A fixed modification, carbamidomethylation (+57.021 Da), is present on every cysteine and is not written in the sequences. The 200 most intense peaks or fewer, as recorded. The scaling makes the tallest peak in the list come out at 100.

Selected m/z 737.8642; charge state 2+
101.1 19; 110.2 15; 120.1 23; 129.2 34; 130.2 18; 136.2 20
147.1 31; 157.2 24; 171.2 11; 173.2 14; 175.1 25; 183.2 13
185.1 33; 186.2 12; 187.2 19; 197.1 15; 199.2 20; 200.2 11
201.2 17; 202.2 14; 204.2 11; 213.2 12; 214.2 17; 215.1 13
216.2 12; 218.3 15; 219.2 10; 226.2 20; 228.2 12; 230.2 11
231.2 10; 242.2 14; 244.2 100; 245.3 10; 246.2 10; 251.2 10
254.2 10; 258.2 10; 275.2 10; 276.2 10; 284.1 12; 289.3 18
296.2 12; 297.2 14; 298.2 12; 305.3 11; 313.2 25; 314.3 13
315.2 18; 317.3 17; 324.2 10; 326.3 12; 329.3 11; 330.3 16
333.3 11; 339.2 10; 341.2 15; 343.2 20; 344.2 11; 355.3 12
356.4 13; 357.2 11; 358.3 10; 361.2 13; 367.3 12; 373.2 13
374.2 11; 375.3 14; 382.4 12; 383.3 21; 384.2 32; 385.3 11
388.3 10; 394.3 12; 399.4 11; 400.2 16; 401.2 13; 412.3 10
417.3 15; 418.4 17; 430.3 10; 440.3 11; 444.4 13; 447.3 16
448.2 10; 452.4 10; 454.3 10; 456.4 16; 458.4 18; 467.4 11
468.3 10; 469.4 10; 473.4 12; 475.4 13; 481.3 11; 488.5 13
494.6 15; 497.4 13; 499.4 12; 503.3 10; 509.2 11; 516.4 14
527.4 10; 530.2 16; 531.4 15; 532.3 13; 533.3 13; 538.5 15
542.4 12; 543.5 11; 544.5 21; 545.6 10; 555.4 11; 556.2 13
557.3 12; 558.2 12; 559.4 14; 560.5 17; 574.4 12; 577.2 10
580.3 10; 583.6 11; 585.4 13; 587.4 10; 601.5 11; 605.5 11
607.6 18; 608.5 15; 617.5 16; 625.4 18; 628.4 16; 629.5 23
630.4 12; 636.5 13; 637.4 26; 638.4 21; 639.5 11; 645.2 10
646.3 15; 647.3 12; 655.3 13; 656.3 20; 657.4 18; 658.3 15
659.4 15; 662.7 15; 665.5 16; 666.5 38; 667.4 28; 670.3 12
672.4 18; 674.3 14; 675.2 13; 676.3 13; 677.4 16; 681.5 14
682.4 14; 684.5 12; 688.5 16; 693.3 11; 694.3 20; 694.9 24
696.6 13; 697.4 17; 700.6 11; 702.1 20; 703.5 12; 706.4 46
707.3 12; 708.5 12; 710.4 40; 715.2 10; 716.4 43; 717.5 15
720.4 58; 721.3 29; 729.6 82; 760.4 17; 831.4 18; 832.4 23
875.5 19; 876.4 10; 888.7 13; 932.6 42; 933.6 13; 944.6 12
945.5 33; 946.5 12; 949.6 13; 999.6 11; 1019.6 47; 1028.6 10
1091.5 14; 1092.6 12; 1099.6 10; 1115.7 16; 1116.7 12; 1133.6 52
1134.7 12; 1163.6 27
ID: SPQAM(+15.99)IDEAVQAAK
How sure: very high, 99%
Bond coverage: 11 of 13; Residues the ladder does not order: S1-P2
Annotation: 147.1: y1, 289.3: y3, 417.3: y4, 516.4: y5, 587.4: y6, 716.4: y7, 831.4: y8, 944.6: y9, 1091.5: y10, 185.1: b2, 313.2: b3, 384.2: b4, 129.2: y1-H2O, 157.2: a2, 385.3: b4+i, 717.5: y7+i, 1092.6: y10+i

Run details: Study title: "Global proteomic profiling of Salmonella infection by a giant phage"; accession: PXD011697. Sample source (organism): Salmonella phage SPN3US. Experimental condition: material: cells; medium: M9CA medium with glucose. Digestion of the proteins employed trypsin. The instrument in this experiment was Orbitrap Fusion Lumos. The fragment scans are low resolution (about ±0.5 m/z).